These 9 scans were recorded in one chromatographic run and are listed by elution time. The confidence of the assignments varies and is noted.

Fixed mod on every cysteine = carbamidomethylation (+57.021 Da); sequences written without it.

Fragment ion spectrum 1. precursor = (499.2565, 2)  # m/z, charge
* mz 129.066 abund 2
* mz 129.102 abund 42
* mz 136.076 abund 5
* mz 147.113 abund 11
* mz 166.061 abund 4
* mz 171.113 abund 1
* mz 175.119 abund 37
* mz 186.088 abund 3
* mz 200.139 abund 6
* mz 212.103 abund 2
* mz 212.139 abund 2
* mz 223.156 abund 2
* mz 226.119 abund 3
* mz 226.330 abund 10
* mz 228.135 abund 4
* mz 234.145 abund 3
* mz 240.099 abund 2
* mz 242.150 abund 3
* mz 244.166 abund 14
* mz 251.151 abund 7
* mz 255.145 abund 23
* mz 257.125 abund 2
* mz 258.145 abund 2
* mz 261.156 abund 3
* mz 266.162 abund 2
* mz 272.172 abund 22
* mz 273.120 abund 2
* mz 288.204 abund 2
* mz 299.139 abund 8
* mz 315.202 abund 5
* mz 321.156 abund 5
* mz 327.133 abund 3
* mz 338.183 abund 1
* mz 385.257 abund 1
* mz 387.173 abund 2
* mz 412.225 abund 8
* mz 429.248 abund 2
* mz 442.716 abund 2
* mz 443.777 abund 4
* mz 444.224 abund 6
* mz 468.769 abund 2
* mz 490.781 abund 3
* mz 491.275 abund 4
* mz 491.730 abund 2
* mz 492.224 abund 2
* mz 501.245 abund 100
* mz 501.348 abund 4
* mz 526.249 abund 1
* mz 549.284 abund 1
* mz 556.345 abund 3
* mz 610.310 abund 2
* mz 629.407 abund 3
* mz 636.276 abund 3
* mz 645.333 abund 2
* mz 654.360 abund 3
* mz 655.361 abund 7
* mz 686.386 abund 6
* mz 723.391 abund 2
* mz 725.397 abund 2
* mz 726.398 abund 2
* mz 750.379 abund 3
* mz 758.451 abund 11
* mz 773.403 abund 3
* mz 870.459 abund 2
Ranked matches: {"GSQAPQGGPAK": 0.90}
Formula: C41H68N14O15 | Theoretical neutral mass: 996.4989 Da | Bond coverage: 5 of 10 | Measured neutral mass: 996.498 Da
Interpreted peaks:
y1 147.113
y3 315.202
y5 429.248
y7 654.360
y8 725.397
b3 273.120
y1-H2O 129.102
y2-H2O 200.139
y5-NH3 412.225
b4-NH3 327.133

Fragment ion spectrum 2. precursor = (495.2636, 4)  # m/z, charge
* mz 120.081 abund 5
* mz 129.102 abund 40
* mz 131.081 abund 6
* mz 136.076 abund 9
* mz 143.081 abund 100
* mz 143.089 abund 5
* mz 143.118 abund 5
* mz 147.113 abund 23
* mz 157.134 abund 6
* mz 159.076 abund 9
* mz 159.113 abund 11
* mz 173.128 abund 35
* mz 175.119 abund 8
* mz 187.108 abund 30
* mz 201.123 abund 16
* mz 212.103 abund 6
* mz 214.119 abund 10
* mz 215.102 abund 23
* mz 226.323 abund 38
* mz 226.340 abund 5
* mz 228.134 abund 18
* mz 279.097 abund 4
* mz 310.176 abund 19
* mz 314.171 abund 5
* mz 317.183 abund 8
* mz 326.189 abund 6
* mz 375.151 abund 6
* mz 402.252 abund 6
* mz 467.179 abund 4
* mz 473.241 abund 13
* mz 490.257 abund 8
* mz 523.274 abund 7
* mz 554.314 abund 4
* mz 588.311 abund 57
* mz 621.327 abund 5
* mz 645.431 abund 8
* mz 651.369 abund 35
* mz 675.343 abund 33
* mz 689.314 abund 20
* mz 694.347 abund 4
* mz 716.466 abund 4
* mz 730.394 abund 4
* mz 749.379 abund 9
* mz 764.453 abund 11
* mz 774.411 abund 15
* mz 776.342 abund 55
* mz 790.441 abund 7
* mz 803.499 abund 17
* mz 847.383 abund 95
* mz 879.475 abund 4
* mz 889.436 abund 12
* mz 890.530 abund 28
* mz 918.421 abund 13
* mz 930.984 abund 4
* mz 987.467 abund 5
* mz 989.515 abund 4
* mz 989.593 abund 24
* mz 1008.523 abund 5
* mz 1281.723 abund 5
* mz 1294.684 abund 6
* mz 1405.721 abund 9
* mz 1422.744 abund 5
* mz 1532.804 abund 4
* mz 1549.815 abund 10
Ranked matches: {"VQTVQQASKEDIPGRGHK": 0.90}
Formula: C83H140N28O28 | Theoretical neutral mass: 1977.0392 Da | Bond coverage: 9 of 17 | Measured neutral mass: 1977.025 Da
Interpreted peaks:
y1 147.113
y5 554.314
y6 651.369
y6 2+ 326.189
y7 764.453
y8 879.475
y9 1008.523
y12 1294.684
y13 1422.744
b2 228.134
y1-H2O 129.102
y13-NH3 1405.721
y14-H2O 1532.804
y17-H2O 2+ 930.984
Likely interfering peptide: AAASTDYYK (2+, m/z 495.23): b2 143.081, b3 214.119, y2 310.176, y3 473.241, y5 689.314, y6 776.342, y7 847.383, y8 918.421

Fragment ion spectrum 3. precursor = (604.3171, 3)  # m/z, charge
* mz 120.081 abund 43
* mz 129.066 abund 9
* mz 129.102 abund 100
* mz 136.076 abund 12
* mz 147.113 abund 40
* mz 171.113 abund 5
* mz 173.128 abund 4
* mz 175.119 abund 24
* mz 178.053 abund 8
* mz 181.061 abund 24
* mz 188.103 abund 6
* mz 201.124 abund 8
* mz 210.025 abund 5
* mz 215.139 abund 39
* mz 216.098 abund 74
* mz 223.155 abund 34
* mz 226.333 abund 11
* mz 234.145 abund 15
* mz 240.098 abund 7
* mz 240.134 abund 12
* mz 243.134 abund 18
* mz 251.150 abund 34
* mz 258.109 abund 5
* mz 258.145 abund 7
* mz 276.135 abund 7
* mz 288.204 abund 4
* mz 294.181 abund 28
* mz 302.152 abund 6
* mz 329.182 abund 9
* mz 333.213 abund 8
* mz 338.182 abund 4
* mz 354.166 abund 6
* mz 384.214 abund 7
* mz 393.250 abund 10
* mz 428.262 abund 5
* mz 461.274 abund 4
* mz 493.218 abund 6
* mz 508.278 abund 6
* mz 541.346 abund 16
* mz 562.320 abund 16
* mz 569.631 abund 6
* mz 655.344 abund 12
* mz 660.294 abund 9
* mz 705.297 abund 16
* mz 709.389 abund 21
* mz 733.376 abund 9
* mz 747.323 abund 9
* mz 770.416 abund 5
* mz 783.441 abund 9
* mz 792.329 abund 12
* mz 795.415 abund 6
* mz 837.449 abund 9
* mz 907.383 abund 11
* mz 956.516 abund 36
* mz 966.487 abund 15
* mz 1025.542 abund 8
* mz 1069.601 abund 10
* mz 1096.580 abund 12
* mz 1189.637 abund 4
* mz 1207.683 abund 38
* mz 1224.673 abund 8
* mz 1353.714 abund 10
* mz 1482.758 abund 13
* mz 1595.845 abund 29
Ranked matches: {"SQLEEKANQKFDVFK": 0.99}
Formula: C81H127N21O26 | Theoretical neutral mass: 1809.9261 Da | Bond coverage: 12 of 14 | Measured neutral mass: 1809.929 Da
Interpreted peaks:
y1 147.113
y2 294.181
y3 393.250
y4 508.278
y5 655.344
y6 783.441
y8 1025.542
y9 1096.580
y10 1224.673
y11 1353.714
y12 1482.758
y13 1595.845
b2 216.098
b3 329.182
y1-H2O 129.102
y12-NH3 2+ 733.376
a2 188.103
F immonium 120.081
Likely interfering peptide: ELEQFTQVSK (2+, m/z 604.81): y2 234.145, b2 243.134, y3 333.213, y4 461.274, y5 562.320, y6 709.389, y7 837.449, y8 966.487

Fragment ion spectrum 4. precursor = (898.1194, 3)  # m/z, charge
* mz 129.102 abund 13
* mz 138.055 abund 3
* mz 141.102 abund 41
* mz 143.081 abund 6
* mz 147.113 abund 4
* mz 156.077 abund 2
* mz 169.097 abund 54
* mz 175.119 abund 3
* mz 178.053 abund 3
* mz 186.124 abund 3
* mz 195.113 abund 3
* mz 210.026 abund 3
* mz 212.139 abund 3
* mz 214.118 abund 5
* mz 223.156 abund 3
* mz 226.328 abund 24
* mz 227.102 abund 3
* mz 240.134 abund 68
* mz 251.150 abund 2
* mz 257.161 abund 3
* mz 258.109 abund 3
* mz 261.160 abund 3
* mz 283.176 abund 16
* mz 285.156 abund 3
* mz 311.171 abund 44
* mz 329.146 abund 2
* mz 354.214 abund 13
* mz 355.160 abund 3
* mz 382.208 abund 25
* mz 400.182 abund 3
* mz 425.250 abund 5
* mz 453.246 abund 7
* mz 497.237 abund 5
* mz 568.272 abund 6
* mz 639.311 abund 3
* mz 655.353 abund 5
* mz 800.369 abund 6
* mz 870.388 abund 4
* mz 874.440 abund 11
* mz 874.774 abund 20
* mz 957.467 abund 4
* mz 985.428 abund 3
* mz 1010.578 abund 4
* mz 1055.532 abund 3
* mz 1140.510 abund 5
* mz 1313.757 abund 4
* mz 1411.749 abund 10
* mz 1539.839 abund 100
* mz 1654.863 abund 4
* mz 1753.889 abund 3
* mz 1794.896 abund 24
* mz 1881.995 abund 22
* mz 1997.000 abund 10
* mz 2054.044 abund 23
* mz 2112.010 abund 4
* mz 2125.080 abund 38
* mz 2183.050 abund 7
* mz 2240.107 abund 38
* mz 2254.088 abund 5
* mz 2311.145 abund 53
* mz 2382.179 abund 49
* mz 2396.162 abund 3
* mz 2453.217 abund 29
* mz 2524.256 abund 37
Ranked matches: {"APAAAADAGDVQDPERFPGLRGPTGQK": 0.99}
Formula: C115H182N36O39 | Theoretical neutral mass: 2691.3365 Da | Bond coverage: 13 of 26 | Measured neutral mass: 2691.336 Da
Interpreted peaks:
y1 147.113
y10 1010.578
y14 1539.839
y15 1654.863
y17 1881.995
y19 2054.044
y20 2125.080
y21 2240.107
y22 2311.145
y23 2382.179
y24 2453.217
y25 2524.256
y26 3+ 874.440
b2 169.097
b3 240.134
b4 311.171
b5 382.208
b6 453.246
b7 568.272
b8 639.311
y1-H2O 129.102
y2-H2O 257.161
y6-H2O 2+ 285.156
a2 141.102
a3 212.139
a4 283.176
a5 354.214
a6 425.250
internal AA 143.081
internal AAA 214.118
internal PE 227.102
internal AAD 258.109
internal AAAD 329.146
internal GDVQ 400.182
internal PAAAAD 497.237
y26 3+ isotope 874.774

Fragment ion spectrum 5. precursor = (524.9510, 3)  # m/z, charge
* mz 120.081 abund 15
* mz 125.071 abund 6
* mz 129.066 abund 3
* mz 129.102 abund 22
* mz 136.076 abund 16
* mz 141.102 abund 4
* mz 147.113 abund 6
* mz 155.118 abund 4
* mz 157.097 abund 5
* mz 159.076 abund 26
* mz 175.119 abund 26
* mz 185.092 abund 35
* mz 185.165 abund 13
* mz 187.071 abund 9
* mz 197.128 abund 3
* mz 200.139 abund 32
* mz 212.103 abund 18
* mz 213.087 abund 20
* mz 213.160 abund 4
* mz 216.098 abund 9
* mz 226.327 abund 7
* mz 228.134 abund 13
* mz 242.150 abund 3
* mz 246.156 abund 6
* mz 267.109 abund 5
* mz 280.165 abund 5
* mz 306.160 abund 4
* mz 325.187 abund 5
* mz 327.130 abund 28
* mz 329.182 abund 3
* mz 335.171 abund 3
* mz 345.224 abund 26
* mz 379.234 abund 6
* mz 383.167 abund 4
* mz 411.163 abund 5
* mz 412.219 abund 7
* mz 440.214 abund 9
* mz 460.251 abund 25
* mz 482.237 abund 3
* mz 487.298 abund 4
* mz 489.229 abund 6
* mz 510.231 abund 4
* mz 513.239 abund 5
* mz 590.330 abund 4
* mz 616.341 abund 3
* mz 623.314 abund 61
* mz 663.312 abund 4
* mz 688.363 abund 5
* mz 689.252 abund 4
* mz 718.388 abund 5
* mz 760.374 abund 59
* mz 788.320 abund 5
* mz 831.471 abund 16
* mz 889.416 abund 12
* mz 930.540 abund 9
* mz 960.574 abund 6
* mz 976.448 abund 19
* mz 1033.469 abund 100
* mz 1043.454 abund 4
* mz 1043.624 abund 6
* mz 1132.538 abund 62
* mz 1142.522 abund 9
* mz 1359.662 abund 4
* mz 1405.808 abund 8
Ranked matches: {"DAQSQLVLQEWKK": 0.90}
Formula: C70H113N19O22 | Theoretical neutral mass: 1571.8308 Da | Bond coverage: 7 of 12 | Measured neutral mass: 1571.831 Da
Interpreted peaks:
y1 147.113
y4 590.330
y5 718.388
y6 831.471
y7 930.540
y8 1043.624
b2 187.071
y1-H2O 129.102
a2 159.076

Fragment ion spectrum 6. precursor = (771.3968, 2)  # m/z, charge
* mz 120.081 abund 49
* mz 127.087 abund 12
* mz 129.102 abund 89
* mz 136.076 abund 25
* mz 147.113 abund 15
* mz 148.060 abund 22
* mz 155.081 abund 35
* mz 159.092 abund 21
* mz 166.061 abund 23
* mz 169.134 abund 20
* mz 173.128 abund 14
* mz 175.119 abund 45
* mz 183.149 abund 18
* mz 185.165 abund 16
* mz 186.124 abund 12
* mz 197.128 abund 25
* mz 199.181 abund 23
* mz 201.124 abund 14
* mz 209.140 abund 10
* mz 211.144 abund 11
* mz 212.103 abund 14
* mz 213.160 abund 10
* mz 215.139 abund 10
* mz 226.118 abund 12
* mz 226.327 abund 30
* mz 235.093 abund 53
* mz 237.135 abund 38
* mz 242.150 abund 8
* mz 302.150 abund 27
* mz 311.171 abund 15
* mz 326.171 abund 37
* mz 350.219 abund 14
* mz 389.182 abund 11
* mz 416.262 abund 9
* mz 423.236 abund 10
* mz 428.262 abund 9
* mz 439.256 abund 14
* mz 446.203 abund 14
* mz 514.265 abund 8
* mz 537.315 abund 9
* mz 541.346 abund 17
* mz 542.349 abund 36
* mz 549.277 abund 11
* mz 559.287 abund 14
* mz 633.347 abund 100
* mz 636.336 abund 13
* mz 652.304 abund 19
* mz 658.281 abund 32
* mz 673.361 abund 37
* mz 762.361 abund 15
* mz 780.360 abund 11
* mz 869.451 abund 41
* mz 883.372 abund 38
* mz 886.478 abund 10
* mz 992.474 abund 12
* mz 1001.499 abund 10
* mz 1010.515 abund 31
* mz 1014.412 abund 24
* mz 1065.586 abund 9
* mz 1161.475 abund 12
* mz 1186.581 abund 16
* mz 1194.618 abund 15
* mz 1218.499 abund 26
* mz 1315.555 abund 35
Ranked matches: {"IGPYQPNVPVEISE": 0.90}
Formula: C70H108N16O23 | Theoretical neutral mass: 1540.7773 Da | Bond coverage: 5 of 13 | Measured neutral mass: 1540.779 Da
Interpreted peaks:
y1 148.060
y2 235.093
b5 559.287
b8 869.451
b11 1194.618
Y immonium 136.076

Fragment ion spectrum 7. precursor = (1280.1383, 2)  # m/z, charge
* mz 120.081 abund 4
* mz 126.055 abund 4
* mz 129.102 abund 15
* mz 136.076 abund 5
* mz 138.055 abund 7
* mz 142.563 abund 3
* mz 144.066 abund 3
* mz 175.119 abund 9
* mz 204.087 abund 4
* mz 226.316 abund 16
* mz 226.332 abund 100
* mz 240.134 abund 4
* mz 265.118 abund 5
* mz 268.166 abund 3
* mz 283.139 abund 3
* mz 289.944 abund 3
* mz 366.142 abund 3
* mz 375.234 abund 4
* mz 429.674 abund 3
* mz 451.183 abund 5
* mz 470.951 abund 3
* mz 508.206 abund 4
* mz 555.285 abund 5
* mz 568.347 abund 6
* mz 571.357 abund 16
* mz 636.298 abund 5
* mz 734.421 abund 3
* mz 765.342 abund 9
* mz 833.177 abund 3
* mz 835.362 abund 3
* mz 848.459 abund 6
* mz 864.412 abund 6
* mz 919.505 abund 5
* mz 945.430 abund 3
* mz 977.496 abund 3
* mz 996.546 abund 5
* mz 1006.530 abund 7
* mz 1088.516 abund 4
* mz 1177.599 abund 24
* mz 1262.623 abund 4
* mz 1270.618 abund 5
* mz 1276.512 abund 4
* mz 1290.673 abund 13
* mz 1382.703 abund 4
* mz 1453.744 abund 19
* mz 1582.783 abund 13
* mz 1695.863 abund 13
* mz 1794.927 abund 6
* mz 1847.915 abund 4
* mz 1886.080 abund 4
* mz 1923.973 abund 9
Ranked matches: {"YTADGKEVLEYLGNSANYPVSIR": 0.99}
Formula: C114H175N29O38 | Theoretical neutral mass: 2558.2653 Da | Bond coverage: 17 of 22 | Measured neutral mass: 2558.262 Da
Interpreted peaks:
y1 175.119
y3 375.234
y5 571.357
y6 734.421
y7 848.459
y8 919.505
y9 1006.530
y11 1177.599
y12 1290.673
y13 1453.744
y14 1582.783
y15 1695.863
y16 1794.927
y17 1923.973
b2 265.118
b4 451.183
b5 508.206
b6 636.298
b7 765.342
b8 864.412
b9 977.496
b10-H2O 1088.516
Y immonium 136.076

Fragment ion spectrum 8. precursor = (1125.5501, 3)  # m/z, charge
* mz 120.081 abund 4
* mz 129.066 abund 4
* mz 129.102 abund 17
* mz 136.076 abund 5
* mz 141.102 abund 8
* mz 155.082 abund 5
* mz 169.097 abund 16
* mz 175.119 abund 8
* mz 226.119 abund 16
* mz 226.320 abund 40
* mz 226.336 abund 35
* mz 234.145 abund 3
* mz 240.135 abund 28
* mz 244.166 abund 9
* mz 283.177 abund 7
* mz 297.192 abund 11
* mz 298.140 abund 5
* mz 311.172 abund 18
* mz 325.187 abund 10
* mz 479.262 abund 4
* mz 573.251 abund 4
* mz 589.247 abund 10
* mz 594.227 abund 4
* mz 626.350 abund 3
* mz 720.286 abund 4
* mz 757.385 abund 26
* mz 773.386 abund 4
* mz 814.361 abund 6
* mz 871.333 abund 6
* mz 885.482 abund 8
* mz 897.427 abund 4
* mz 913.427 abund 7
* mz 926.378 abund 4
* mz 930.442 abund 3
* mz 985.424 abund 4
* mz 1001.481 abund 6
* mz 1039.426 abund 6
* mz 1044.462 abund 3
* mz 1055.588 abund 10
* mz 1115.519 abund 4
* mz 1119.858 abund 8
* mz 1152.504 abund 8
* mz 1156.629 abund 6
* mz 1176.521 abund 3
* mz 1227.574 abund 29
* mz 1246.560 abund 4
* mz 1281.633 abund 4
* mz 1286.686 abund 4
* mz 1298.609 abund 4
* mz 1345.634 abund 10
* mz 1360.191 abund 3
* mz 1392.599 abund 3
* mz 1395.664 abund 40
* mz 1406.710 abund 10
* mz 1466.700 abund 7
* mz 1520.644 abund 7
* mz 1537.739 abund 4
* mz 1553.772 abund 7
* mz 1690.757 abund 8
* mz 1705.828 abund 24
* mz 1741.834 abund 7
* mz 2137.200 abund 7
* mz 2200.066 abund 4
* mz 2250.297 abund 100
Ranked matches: {"IQDVGLM[Oxidation]PMGGMVPGAVPAAAPAPEAAEEEDLPK": 0.55, "IQDVGLMPM[Oxidation]GGMVPGAVPAAAPAPEAAEEEDLPK": 0.30}
Measured neutral mass: 3373.628 Da
Interpreted peaks, assuming the first:
y2 244.166
y8 930.442
y11 1227.574
y12 1298.609
y13 1395.664
y14 1466.700
y15 1537.739
y17 1705.828
b6 626.350
b7 773.386
b9 1001.481
b11 1115.519
b12 1246.560
b13 1345.634
y1-H2O 129.102
b13-CH4SO 1281.633
internal PGA 226.119
internal PAA 240.135
internal APE 298.140
internal PAAA 311.172
internal VPGA 325.187
internal PAAAPA 479.262
internal PMGGMV 573.251

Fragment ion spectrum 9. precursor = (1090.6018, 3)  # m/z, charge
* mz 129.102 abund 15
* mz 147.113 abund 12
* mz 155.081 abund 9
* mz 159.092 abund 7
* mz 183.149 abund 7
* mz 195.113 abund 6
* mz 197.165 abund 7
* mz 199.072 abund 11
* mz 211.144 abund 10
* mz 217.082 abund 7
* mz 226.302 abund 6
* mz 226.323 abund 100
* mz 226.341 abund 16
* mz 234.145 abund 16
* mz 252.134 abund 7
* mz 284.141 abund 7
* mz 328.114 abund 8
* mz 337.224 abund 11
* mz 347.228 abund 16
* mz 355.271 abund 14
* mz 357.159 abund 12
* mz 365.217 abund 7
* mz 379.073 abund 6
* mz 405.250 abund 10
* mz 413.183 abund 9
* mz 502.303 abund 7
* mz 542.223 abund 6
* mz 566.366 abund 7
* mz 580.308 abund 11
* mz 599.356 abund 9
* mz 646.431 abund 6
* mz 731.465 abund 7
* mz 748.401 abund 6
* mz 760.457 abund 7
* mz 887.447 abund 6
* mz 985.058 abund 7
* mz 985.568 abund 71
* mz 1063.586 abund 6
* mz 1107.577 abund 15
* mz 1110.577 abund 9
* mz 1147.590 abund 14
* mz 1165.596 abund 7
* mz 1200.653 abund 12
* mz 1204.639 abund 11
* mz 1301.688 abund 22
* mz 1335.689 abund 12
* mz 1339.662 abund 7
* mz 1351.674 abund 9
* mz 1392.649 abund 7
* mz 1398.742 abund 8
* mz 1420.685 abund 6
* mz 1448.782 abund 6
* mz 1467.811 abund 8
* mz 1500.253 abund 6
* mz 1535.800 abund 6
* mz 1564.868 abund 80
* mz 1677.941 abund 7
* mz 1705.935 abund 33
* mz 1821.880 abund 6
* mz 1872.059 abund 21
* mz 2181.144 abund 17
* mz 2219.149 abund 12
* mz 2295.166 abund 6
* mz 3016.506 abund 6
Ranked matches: {"KLLPWEEGPGPPPPPLPGPLSQPQASALATVK": 0.90}
Formula: C153H241N37O42 | Theoretical neutral mass: 3268.7860 Da | Bond coverage: 14 of 31 | Measured neutral mass: 3268.784 Da
Interpreted peaks:
y1 147.113
y3 347.228
y8 760.457
y10 985.568
y12 1200.653
y15 1467.811
y16 1564.868
y17 1677.941
y19 1872.059
y20 2+ 985.058
b3 355.271
b10 1107.577
b11 1204.639
b12 1301.688
b13 1398.742
b14 2+ 748.401
b16 1705.935
y1-H2O 129.102
internal GP 155.081
internal LP-CO 183.149
internal PP 195.113
internal LP 211.144
internal PGP 252.134
internal PW 284.141
internal PLPG 365.217
internal PPPL 405.250
internal PWE 413.183
internal PPPPL 502.303
internal PWEE 542.223
internal PGPLSQ 580.308
internal PPPPPL 599.356
W immonium 159.092

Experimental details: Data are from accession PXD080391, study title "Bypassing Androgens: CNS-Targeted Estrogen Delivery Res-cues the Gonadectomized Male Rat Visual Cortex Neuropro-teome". This sample is of Rattus norvegicus origin. Experimental condition: strain: Brown Norway; material: visual cortex; treatment: orchiectomy. The enzyme used for digestion was trypsin. Spectra were acquired on Orbitrap Exploris 480.